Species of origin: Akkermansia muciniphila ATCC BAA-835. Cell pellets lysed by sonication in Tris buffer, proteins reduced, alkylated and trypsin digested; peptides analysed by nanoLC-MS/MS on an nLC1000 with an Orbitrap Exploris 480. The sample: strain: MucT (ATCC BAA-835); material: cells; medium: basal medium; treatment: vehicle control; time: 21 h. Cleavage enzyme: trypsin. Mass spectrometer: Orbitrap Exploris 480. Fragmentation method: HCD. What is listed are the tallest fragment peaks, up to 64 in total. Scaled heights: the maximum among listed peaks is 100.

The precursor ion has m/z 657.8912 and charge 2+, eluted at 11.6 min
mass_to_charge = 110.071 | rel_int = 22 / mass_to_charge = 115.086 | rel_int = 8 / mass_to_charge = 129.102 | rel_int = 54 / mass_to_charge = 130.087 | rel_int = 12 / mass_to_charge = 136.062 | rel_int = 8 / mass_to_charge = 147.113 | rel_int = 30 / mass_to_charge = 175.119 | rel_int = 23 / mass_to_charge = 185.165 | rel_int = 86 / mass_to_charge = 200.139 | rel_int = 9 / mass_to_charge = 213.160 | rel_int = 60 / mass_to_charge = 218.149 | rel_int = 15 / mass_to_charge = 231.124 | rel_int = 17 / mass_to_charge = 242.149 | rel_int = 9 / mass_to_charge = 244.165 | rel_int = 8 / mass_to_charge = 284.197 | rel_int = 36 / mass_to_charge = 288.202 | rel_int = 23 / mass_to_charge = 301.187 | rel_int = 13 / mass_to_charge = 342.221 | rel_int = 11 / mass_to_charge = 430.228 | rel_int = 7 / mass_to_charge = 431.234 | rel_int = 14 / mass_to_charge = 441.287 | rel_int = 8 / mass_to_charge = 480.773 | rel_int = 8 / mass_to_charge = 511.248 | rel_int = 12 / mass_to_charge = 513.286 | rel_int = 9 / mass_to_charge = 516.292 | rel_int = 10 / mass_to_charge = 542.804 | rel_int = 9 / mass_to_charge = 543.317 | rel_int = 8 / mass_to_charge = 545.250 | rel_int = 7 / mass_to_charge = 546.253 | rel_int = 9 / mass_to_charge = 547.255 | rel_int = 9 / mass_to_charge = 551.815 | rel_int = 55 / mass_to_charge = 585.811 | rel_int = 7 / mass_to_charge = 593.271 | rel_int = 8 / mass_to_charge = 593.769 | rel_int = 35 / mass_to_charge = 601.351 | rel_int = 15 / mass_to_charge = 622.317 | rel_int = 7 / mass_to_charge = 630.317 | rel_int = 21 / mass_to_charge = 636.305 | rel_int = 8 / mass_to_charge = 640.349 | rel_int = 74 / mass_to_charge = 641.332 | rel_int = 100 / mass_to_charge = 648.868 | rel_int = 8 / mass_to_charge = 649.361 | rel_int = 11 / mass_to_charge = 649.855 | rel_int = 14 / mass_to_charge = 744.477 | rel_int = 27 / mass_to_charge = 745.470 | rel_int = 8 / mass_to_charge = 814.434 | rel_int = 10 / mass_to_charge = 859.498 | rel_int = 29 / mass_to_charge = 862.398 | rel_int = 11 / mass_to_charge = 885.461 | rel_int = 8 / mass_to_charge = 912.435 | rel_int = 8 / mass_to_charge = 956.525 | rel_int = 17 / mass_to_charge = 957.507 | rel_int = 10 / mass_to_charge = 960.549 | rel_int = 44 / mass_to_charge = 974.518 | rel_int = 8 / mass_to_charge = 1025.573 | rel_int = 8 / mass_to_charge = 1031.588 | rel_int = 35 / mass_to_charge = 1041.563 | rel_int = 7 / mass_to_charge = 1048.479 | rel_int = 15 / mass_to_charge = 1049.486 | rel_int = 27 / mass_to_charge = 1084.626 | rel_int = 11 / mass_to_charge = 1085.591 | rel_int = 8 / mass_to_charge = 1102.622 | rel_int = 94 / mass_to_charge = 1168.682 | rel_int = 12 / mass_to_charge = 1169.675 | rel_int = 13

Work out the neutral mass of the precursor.
Neutral mass: 1313.768 Da; formula: (m/z − 1.00728) × 2.

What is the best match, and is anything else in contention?
1) LVAATDAERLKK - 99%

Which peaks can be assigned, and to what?
y1-H2O (129.102) | y1-NH3 (130.087) | y1 (147.113) | a2 (185.165) | b2 (213.160) | internal-VAA (242.149) | b3 (284.197) | y8++ (480.773) | y9++ (516.292) | y10-H2O++ (542.804) | y10++ (551.815) | y11++ (601.351) | y6 (744.477) | y7 (859.498) | y8 (960.549) | y9 (1031.588) | y10-NH3 (1085.591) | y10 (1102.622) | b11 (1168.682)

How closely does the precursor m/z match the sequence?
Against the calculated m/z of 657.8906, the error is +0.9 ppm.

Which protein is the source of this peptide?
Uncharacterized protein (Amuc_1473, B2UL22), residues 303 to 314.